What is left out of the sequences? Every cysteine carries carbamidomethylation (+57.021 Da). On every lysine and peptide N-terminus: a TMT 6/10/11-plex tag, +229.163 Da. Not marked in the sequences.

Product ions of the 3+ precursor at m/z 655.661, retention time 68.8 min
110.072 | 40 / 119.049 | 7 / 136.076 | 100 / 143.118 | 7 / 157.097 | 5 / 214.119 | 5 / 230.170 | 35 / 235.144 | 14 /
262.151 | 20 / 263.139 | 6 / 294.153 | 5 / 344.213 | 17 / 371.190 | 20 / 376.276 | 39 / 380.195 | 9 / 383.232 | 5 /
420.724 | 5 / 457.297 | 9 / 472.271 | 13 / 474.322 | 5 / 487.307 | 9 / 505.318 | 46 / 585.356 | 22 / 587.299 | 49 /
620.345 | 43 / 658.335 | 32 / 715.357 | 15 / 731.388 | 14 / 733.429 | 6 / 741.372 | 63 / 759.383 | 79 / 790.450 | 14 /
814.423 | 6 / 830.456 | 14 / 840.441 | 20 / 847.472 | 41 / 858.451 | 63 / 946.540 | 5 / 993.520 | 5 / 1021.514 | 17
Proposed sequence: NLQAHYEDFLQDSR
How sure: 90%
Next best: none found
Chemical formula: C83[13C]4H130N23[15N]O28 | Share of listed intensity explained: 26% | Cleavages seen: 4 of 13 | Neutral mass: 1963.961 Da | Stretches of unproven order: A4-D12, S13-R14
Peak labels: 110.072 (Imm-H), 136.076 (Imm-Y), 230.170 (whole tag), 262.151 (y2), 344.213 (b1), 457.297 (b2), 585.356 (b3)
Likely interfering peptide: NQDATVYVGGLDEK, charge 3, m/z 656.35; its peaks: 376.276 (y1), 472.271 (b2), 505.318 (y2), 587.299 (b3), 620.345 (y3), 658.335 (b4), 733.429 (y4), 759.383 (b5), 790.450 (y5), 847.472 (y6), 858.451 (b6), 946.540 (y7), 1021.514 (b7)

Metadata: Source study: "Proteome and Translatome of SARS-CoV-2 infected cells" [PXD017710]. Species: Homo sapiens. Recorded for this sample: run type: fraction series; material: cells; fraction: 3. The peptides come from proteins digested with trypsin. Acquisition: HCD on Q Exactive HF.